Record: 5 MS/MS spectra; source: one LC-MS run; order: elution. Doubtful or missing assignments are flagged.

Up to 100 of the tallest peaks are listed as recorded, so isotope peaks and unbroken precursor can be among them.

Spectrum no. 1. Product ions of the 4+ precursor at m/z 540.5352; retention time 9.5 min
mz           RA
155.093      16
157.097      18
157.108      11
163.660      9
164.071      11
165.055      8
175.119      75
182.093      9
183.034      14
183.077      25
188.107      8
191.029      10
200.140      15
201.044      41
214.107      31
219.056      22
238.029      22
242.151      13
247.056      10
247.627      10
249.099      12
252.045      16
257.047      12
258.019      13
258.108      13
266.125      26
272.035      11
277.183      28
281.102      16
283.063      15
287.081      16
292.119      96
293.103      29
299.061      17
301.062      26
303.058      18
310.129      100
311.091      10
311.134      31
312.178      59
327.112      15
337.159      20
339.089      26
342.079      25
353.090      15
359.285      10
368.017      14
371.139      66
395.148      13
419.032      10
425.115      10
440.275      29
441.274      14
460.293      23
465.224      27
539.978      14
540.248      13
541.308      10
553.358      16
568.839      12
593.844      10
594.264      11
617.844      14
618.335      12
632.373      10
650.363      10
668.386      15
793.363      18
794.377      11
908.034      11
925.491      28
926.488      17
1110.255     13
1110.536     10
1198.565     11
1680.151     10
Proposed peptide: AQHQAQELQAKQEDLKHR at M+1 (confidence 98%)
Explained peaks:
y1 175.119
y2 312.178
y3 440.275
y4 553.358
y4^2 277.183
y5 668.386
y7 925.491
b3 337.159
b4 465.224
b7 793.363
y1-18 157.108
y10-18^2 617.844
y10-17^2 618.335
b2-18 182.093
b2-17 183.077
b14-18^2 794.377
y7 iso1 926.488

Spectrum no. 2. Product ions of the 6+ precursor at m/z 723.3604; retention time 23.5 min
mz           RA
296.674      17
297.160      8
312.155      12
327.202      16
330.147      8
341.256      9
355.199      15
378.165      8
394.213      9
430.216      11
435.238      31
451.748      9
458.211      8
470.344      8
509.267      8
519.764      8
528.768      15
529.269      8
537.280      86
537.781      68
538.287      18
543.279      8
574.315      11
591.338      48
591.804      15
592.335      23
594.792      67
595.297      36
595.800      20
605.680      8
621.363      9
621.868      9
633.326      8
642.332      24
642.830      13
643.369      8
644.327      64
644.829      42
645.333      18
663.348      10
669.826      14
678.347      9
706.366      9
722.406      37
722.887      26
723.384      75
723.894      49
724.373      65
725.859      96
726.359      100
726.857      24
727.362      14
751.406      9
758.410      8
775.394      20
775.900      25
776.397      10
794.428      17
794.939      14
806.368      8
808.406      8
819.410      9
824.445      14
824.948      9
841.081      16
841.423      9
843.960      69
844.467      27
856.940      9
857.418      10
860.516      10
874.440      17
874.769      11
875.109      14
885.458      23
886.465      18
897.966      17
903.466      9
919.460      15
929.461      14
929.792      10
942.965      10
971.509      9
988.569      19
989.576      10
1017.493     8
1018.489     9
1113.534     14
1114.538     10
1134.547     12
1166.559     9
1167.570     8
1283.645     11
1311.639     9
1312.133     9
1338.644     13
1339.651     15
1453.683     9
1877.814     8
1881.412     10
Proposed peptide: TPGVGEHQLHINPQAAKDRGINDGDYVYVDGNPVDRPYR at M+2 (confidence 40%); or TPGVGEHQLHINPQAAKDRGIN[Deamidated]DGDYVYVDGNPVDRPYR at M+1 (confidence 35%); or TPGVGEHQLHINPQ[Deamidated]AAKDRGINDGDYVYVDGNPVDRPYR at M+1 (confidence 10%)
A deamidated peptide is hard to tell from a heavier isotope of the unmodified one.
Explained peaks (first sequence):
y3 435.238
y4 591.338
y5 706.366
y7^2 451.748
y9^2 537.280
y10^2 594.792
y11^2 644.327
y12^2 725.859
y13^2 775.394
y14^2 856.940
y16^2 942.965
y27^3 1017.493
b4 355.199
b9 919.460
b10^2 528.768
b12 1283.645
b12^2 642.332
b25^3 874.440
y4-17 574.315
y7-17 885.458
b5-18 394.213
b10-18^2 519.764
b12-18^2 633.326
a4 327.202
internal PVD 312.155
internal DYV 378.165
b10^2 iso1 529.269
y9^2 iso1 537.781
y9^2 iso2 538.287
y10^2 iso1 595.297
y10^2 iso2 595.800
b12^2 iso1 642.830
y11^2 iso1 644.829
y11^2 iso2 645.333
y12^2 iso1 726.359
y12^2 iso2 726.857
y12^2 iso3 727.362
y13^2 iso1 775.900
y13^2 iso2 776.397
b25^3 iso1 874.769
b25^3 iso2 875.109
y7-17 iso1 886.465

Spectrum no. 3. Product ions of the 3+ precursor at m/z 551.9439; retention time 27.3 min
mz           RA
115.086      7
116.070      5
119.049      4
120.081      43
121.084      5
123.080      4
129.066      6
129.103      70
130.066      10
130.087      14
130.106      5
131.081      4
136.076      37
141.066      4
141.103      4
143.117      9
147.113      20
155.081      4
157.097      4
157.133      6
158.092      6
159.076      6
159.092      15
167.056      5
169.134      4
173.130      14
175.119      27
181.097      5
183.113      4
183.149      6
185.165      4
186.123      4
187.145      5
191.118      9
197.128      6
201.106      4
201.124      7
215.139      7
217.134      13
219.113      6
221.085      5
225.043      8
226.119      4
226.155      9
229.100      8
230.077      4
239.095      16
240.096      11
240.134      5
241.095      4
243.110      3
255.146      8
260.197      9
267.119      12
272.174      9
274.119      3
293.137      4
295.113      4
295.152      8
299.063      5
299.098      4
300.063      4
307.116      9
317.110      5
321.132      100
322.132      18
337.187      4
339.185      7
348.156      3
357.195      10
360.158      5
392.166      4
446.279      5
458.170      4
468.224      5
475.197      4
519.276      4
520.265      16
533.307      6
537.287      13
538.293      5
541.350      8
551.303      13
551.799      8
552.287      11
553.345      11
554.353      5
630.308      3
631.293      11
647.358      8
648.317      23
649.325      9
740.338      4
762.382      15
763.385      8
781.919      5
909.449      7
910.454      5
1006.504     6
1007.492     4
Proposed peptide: KPMYQPFDNSWLK (confidence 99%)
Explained peaks:
y1 147.113
y2 260.197
y3 446.279
y4 533.307
y5 647.358
y6 762.382
y7 909.449
y8 1006.504
b2 226.155
b3 357.195
b4 520.265
b5 648.317
y1-18 129.103
y1-17 130.087
b3-18 339.185
b5-18 630.308
b5-17 631.293
internal DNS-18 299.098
internal DNS 317.110
internal PFD 360.158
internal PMY 392.166
imm F 120.081
imm Y 136.076
imm W 159.092
imm F iso1 121.084
y1-18 iso1 130.106
b5 iso1 649.325
y6 iso1 763.385
y7 iso1 910.454

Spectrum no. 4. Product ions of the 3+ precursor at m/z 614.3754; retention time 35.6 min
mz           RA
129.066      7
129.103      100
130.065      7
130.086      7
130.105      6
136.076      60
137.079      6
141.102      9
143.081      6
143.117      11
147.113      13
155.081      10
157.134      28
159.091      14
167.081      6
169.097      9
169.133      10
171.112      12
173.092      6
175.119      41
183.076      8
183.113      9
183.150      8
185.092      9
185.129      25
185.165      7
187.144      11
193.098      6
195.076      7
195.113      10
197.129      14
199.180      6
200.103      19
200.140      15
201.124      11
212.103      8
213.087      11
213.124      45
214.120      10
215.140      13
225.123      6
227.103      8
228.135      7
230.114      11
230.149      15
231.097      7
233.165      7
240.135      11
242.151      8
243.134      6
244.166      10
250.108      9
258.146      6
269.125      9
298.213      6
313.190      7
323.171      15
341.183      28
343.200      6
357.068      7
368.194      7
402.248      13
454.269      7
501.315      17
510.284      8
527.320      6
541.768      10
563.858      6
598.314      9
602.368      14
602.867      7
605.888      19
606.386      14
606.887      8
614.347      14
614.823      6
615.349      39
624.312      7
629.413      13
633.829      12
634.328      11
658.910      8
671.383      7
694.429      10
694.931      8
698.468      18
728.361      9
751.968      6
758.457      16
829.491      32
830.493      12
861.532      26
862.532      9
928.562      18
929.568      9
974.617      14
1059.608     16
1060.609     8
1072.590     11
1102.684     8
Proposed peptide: [Formyl]-LAQLALTQLYGIRKPK (confidence 80%)
Explained peaks:
y1 147.113
y2 244.166
y6 698.468
y7 861.532
y8 974.617
y9 1102.684
y10^2 602.368
y11^2 658.910
y12^2 694.429
b2 213.124
b3 341.183
b4 454.269
y1-18 129.103
y1-17 130.086
b2-18 195.113
b3-18 323.171
a2 185.129
a3 313.190
internal LAL 298.213
internal LTQ 343.200
imm Y 136.076
y1-18 iso1 130.105
imm Y iso1 137.079
y10^2 iso1 602.867
y12^2 iso1 694.931
y7 iso1 862.532

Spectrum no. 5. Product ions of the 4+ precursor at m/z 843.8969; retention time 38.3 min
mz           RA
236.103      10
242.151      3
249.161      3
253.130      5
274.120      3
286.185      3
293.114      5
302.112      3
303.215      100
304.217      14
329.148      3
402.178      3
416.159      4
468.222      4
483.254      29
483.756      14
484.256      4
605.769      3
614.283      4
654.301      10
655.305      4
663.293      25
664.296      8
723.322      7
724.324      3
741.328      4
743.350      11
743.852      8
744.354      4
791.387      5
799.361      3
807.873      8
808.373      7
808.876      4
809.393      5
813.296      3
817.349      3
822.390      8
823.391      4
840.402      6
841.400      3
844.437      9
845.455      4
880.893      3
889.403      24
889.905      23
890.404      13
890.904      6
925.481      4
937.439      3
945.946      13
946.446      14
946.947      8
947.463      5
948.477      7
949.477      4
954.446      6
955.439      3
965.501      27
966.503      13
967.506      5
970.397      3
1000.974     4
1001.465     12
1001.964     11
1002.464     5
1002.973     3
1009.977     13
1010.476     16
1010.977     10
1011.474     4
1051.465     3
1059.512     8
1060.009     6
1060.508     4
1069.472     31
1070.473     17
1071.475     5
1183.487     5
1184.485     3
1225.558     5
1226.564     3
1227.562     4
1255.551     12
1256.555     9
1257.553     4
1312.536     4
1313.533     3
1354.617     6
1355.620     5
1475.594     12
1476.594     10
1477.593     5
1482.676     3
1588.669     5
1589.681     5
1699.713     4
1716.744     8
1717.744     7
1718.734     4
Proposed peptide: VH[Oxidation]SQWSVNDWVQIYESNFGDPYRMDKR (confidence 75%)
Explained peaks:
y2 303.215
y7 965.501
y7^2 483.254
y12^2 743.350
y13^2 807.873
y14^2 889.403
y15^2 945.946
y16^2 1009.977
y17^2 1059.512
b2 253.130
b4 468.222
b5 654.301
b6 741.328
b7 840.402
b8 954.446
b9 1069.472
b10 1255.551
b11 1354.617
b12 1482.676
y2-17 286.185
y7-17 948.477
y13-17^2 799.361
y14-17^2 880.893
y15-17^2 937.439
y16-18^2 1000.974
y16-17^2 1001.465
b6-18 723.322
b7-18 822.390
b9-18 1051.465
a10 1227.562
internal QI 242.151
internal WS 274.120
internal YE 293.114
internal DW 302.112
internal VND 329.148
internal SQW 402.178
internal NDW 416.159
internal PYRMD 663.293
internal PYRMDK 791.387
y2 iso1 304.217
y7^2 iso1 483.756
y7^2 iso2 484.256
b5 iso1 655.305
internal PYRMD iso1 664.296
b6-18 iso1 724.324
y12^2 iso1 743.852
y12^2 iso2 744.354
y13^2 iso1 808.373
y13^2 iso2 808.876
b7-18 iso1 823.391
b7 iso1 841.400
y14^2 iso1 889.905
y14^2 iso2 890.404
y14^2 iso3 890.904
y15^2 iso1 946.446
y15^2 iso2 946.947
y7-17 iso1 949.477
y7 iso1 966.503
y7 iso2 967.506
y16-17^2 iso1 1001.964
y16-17^2 iso2 1002.464
y16-17^2 iso3 1002.973
y16^2 iso1 1010.476
y16^2 iso2 1010.977
y16^2 iso3 1011.474
y17^2 iso1 1060.009
y17^2 iso2 1060.508
b9 iso1 1070.473
b9 iso2 1071.475
b10 iso1 1256.555
b10 iso2 1257.553
b11 iso1 1355.620

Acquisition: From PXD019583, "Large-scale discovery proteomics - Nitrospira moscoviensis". Sample source (organism): Nitrospira moscoviensis. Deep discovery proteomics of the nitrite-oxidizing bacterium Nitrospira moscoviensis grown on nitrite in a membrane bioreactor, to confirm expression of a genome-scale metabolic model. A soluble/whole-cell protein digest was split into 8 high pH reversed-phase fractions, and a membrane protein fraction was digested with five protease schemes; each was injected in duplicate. Sample conditions: strain: M-1; genome: NZ_CP011801.1; material: cells; medium: NOB mineral salts medium with nitrite; setting: membrane bioreactor, steady state; extract: membrane protein fraction (DDM solubilised). The protease used was trypsin. The measurements were made on Q Exactive.